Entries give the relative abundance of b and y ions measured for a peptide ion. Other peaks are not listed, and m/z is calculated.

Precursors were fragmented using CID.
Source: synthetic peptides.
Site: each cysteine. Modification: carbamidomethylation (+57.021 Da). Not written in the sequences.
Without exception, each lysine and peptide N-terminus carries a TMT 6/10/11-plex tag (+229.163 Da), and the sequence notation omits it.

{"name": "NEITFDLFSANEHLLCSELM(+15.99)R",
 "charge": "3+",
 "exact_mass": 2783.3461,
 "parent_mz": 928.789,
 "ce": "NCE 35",
 "mzs": [344.21, 435.24, 473.26, 564.28, 586.34, 587.79, 651.31, 652.31, 687.39, 709.33, 744.85, 788.37, 811.34, 834.46, 861.90, 874.43, 918.44, 930.97, 949.48, 975.96, 987.51, 1037.51, 1049.49, 1062.57, 1067.53, 1100.01, 1111.04, 1156.56, 1174.57, 1175.56, 1209.64, 1232.11, 1296.67, 1303.61, 1305.62, 1367.70, 1417.66, 1481.75, 1610.79],
 "intensities": [5, 5, 26, 11, 32, 63, 16, 11, 21, 11, 11, 21, 37, 21, 84, 100, 11, 21, 79, 11, 53, 47, 5, 47, 16, 5, 21, 16, 26, 37, 32, 5, 16, 11, 21, 11, 5, 11, 26],
 "annotation": ["b1", "y3", "b2", "y4", "b3", "y9 2+", "y5", "y10 2+", "b4", "y11 2+", "y12 2+", "y13 2+", "y6", "b5", "y14 2+", "b13 2+", "y15 2+", "b14 2+", "b6", "y16 2+", "b15 2+", "y8", "y17 2+", "b7", "b16 2+", "y18 2+", "b17 2+", "y19 2+", "y9", "b18 2+", "b8", "b19 2+", "b9", "y10", "b20 2+", "b10", "y11", "b11", "b12"]}

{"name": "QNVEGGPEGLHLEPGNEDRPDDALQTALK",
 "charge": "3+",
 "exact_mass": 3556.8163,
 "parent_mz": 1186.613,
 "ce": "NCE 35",
 "mzs": [358.23, 376.28, 472.27, 489.36, 560.40, 571.34, 661.44, 674.35, 700.38, 728.92, 730.89, 757.40, 786.43, 789.50, 795.41, 814.43, 843.94, 850.95, 902.59, 911.48, 929.47, 936.49, 973.62, 985.01, 1040.52, 1049.53, 1051.50, 1088.65, 1097.54, 1106.08, 1129.55, 1174.61, 1203.68, 1210.63, 1231.15, 1235.59, 1259.66, 1293.11, 1300.73, 1328.63, 1347.69, 1372.71, 1385.17, 1401.22, 1429.73, 1456.83, 1460.77, 1494.25, 1499.72, 1535.24, 1543.78, 1571.86, 1589.81, 1591.78, 1600.80, 1700.90, 1814.94, 1857.93, 1969.02, 1986.97],
 "intensities": [3, 5, 5, 4, 2, 7, 5, 4, 20, 39, 2, 7, 10, 4, 6, 7, 1, 1, 2, 2, 2, 3, 65, 100, 20, 10, 8, 38, 8, 11, 10, 10, 2, 13, 2, 55, 25, 96, 12, 2, 9, 11, 3, 5, 30, 8, 10, 13, 1, 9, 7, 3, 61, 32, 10, 10, 1, 2, 6, 3],
 "annotation": ["b1", "y1", "b2", "y2", "y3", "b3", "y4", "b11 2+", "b4", "y11 2+", "b12 2+", "b5", "y12 2+", "y5", "b13 2+", "b6", "b14 2+", "y13 2+", "y6", "b7", "b16 2+", "y15 2+", "y7", "y16 2+", "b8", "y17 2+", "b18 2+", "y8", "b9", "y18 2+", "b19 2+", "y19 2+", "y9", "b10", "y20 2+", "b21 2+", "y21 2+", "b22 2+", "y10", "b23 2+", "b11", "y23 2+", "b24 2+", "y24 2+", "y25 2+", "y11", "b12", "y26 2+", "b26 2+", "b27 2+", "y27 2+", "y12", "b13", "b28 2+", "y28 2+", "y13", "y14", "b16", "y16", "b17"]}

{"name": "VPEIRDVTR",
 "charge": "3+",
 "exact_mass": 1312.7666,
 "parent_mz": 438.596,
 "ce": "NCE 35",
 "mzs": [175.12, 329.24, 375.24, 380.23, 412.76, 470.28, 490.26, 493.27, 555.33, 570.33],
 "intensities": [2, 5, 3, 100, 2, 5, 3, 2, 36, 4],
 "annotation": ["y1", "b1", "y3", "y6 2+", "b5 2+", "b6 2+", "y4", "y8 2+", "b3", "b8 2+"]}

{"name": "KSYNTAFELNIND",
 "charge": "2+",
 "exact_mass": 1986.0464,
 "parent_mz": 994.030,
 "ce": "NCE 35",
 "mzs": [562.33, 587.43, 588.30, 635.86, 756.93, 813.95, 837.52, 870.49, 927.51, 951.57, 1052.61, 1123.65, 1270.72, 1399.76, 1400.63, 1512.85, 1626.89],
 "intensities": [5, 3, 1, 9, 22, 100, 2, 35, 29, 4, 3, 8, 8, 8, 4, 5, 2],
 "annotation": ["b6 2+", "b1", "y5", "b7 2+", "b9 2+", "b10 2+", "b3", "b11 2+", "b12 2+", "b4", "b5", "b6", "b7", "b8", "y12", "b9", "b10"]}

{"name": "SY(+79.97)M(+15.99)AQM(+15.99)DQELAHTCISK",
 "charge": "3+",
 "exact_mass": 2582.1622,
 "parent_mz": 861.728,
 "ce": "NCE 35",
 "mzs": [288.70, 317.20, 376.28, 419.24, 463.31, 487.77, 523.29, 560.23, 576.39, 579.83, 644.35, 707.27, 708.38, 736.42, 765.89, 778.30, 837.47, 839.41, 873.86, 903.44, 906.36, 924.38, 938.96, 974.53, 1004.40, 1012.48, 1045.57, 1053.40, 1060.94, 1104.45, 1133.99, 1158.65, 1168.43, 1287.69, 1296.48, 1415.75, 1425.53, 1530.78, 1538.61, 1609.65],
 "intensities": [2, 3, 40, 1, 43, 45, 17, 8, 28, 28, 16, 11, 46, 70, 17, 27, 100, 45, 9, 7, 34, 15, 5, 49, 8, 9, 33, 11, 11, 28, 12, 15, 48, 4, 5, 2, 7, 4, 5, 11],
 "annotation": ["y3 2+", "b1", "y1", "y5 2+", "y2", "y6 2+", "y7 2+", "b2", "y3", "y8 2+", "y9 2+", "b3", "y10 2+", "y4", "y11 2+", "b4", "y5", "y12 2+", "b12 2+", "y13 2+", "b5", "b13 2+", "y14 2+", "y6", "b14 2+", "y15 2+", "y7", "b6", "b15 2+", "b16 2+", "y16 2+", "y8", "b7", "y9", "b8", "y10", "b9", "y11", "b10", "b11"]}